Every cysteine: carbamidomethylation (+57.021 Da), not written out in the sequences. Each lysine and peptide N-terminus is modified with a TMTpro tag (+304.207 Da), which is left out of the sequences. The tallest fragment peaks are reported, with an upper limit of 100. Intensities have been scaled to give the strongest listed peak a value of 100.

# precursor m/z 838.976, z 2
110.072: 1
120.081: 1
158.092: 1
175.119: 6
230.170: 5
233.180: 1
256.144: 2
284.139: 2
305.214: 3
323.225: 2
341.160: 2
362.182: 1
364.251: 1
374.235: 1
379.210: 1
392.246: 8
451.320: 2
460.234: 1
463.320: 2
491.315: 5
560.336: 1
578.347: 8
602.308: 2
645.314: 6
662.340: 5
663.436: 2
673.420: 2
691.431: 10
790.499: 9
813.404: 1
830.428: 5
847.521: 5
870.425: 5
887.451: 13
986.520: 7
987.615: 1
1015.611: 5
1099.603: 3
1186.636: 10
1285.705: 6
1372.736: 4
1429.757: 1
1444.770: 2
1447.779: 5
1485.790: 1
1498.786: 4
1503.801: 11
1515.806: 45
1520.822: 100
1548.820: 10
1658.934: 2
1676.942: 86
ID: SVSLVGPAPWGFR 99%
Modified residues: only the fixed ones
Chemical formula: C73[13C]7H122N18[15N]2O19
Calculated monoisotopic mass: 1675.9371 Da
Intensity explained: 52%
Bonds covered: 9 of 12
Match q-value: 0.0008
Protein's organism: Python bivittatus
Fragment annotation: {"prec": 1676.942, "y8": 887.451, "b4": 691.431, "y11": 1186.636, "b5": 790.499, "b1": 392.246, "b3": 578.347, "y9": 986.520, "y12": 1285.705, "y5-17": 645.314, "y1": 175.119, "b6": 847.521, "b8": 1015.611, "y5": 662.340, "y8-17": 870.425, "y7": 830.428, "b2": 491.315, "cleaved tag": 305.214, "y10": 1099.603, "a4": 663.436, "b4-18": 673.420, "a2": 463.320, "int PWG": 341.160, "a8": 987.615, "a1": 364.251, "b3-18": 560.336, "imm(F)": 120.081, "y1-17": 158.092, "y3": 379.210, "y7-17": 813.404, "y3-17": 362.182}

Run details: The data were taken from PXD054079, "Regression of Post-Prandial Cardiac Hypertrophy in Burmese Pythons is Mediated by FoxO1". Material from Python bivittatus was analysed. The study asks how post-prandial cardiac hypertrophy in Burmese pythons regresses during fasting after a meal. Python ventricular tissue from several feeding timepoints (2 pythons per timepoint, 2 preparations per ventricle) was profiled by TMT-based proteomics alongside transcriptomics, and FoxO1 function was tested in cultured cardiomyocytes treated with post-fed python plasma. Sample details: material: heart ventricle tissue; mixed: pooled feeding timepoints (TMT multiplex). Peptides were produced with trypsin as the protease. MS instrument: Q Exactive HF-X. These are deconvoluted peaks, so an ion of higher charge, the precursor included, can appear at its 1+ m/z.